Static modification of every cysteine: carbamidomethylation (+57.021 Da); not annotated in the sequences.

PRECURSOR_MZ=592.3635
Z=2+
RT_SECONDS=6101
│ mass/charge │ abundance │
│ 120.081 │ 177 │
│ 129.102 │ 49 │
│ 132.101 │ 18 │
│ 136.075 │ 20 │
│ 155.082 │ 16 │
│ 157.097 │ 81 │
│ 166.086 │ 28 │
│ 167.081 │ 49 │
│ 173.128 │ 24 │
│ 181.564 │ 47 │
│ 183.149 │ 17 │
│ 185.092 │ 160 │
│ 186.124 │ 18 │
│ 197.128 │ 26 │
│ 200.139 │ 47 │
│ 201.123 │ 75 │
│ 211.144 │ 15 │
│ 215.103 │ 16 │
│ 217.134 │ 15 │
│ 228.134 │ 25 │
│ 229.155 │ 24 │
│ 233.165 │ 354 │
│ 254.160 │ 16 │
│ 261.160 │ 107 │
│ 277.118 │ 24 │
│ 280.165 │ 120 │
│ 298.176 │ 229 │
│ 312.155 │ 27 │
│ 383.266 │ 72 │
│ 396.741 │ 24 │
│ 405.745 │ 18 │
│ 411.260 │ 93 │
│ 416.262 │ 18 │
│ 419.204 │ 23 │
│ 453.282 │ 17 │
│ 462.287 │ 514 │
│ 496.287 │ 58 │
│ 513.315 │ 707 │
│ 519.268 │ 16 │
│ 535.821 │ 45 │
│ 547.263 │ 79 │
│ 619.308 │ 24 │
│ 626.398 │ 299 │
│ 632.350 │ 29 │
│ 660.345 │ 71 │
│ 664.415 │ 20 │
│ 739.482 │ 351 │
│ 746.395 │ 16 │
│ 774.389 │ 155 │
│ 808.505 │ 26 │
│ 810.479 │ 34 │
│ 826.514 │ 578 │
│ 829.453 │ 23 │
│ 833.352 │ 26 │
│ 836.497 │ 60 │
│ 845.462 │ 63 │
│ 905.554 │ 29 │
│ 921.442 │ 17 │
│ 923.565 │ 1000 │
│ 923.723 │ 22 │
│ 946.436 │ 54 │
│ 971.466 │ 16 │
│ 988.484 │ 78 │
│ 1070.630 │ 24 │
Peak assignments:
m/z 923.565: y8+
m/z 513.315: y4+
m/z 826.514: y7+
m/z 462.287: y8++
m/z 233.165: a2+
m/z 739.482: y6+
m/z 626.398: y5+
m/z 298.176: PSL internal
m/z 120.081: imm. F
m/z 185.092: PS internal
m/z 280.165: PSL-H2O internal
m/z 261.160: b2+
m/z 411.260: PSLL internal
m/z 157.097: PS-CO internal
m/z 201.123: SL internal
m/z 496.287: y4-NH3+
m/z 167.081: PS-H2O internal
m/z 535.821: y9++
m/z 905.554: y8-H2O+
m/z 808.505: y7-H2O+
m/z 1070.630: y9+
m/z 173.128: SL-CO internal
m/z 664.415: PSLLPR internal
m/z 416.262: y3+
m/z 132.101: y1+
m/z 453.282: y8-H2O++
m/z 183.149: LP-CO internal
m/z 254.160: PR internal
m/z 211.144: LP internal
Proposed peptide: IFPSLLPRQL (0.99)
Modified residues: none | Monoisotopic mass: 1182.7125 Da | Mass error: -0.0 ppm | Share of listed intensity explained: 80% | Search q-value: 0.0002 | Protein match: Guanine nucleotide-binding protein-like 1 (GNL1, P36915) | Position in protein: 416-425 | Species: Homo sapiens | Precursor neutral mass: 1182.712 Da

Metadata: The sample under study is from Homo sapiens. Proteolytic enzyme: chymotrypsin. Mass spectrometer Orbitrap Eclipse, fragmentation HCD.